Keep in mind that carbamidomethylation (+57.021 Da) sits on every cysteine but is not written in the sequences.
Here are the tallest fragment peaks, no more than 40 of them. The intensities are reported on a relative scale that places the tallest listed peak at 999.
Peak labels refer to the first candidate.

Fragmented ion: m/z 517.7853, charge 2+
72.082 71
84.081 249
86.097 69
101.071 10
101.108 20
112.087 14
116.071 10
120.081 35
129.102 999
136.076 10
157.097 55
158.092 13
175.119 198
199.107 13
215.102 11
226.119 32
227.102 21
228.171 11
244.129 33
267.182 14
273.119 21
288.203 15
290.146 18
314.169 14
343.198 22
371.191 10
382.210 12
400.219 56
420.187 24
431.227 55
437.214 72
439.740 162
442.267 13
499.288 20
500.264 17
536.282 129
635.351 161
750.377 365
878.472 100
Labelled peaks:
175.119,y1
290.146,y2
437.214,y3
536.282,y4
635.351,y5
750.377,y6
878.472,y7
439.740,y7++
157.097,b2
400.219,b4
499.288,b5
158.092,y1-NH3
273.119,y2-NH3
420.187,y3-NH3
431.227,y7-NH3++
267.182,b3-H2O
382.210,b4-H2O
129.102,a2
215.102,internal DV
228.171,internal VK
244.129,internal KD
314.169,internal DVV
343.198,internal VKD
442.267,internal VKDV
72.082,immonium V
84.081,immonium K-NH3
101.108,immonium K
112.087,immonium R-NH3
120.081,immonium F
Sequence: GVKDVVFDR [very strong]
Modified residues: none
Molecular formula: C46H75N13O14
Mass error: +0.4 ppm
Protein match: Large ribosomal subunit protein uL18 (rplR, B8H4F0)
Position in protein: 85-93
Protein's organism: Caulobacter vibrioides
Residues the ladder does not order: G1-V2

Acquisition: The origin of the sample is Caulobacter vibrioides. The sample: strain: NA1000 derivative; material: cells; extract: anti-FLAG co-immunoprecipitation after formaldehyde crosslinking. The sample was digested using trypsin. MS/MS on Q Exactive Plus, fragmentation by HCD.